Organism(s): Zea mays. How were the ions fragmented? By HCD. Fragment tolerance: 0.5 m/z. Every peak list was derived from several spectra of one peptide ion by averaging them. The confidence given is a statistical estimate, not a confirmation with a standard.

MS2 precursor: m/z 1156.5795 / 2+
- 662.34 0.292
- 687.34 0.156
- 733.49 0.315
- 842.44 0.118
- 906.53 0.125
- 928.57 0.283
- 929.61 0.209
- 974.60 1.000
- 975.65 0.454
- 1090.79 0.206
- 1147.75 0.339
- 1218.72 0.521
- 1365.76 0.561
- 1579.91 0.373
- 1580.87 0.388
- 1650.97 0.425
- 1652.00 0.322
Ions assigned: 974.60 [y9], 1218.72 [y11 +ED], 1365.76 [y12 +F], 1579.91 [y14 +LT], 1650.97 [y15 +A], 662.34 [b6], 733.49 [b7 +A], 687.34 [y6-NH3], 1147.75 [precursor-H2O^2], 975.65 [y9 13C], 1580.87 [y14 13C], 1652.00 [y15 13C]
Call: LQPHGEALTFEDGNVTLVESR, probability 0.90
Chemical formula: C100H158N28O35
Theoretical neutral mass: 2311.1444 Da
Cleavages seen: 5 of 20
Residues whose order the peaks leave open: L1-E6, L8-T9, E11-D12, G13-R21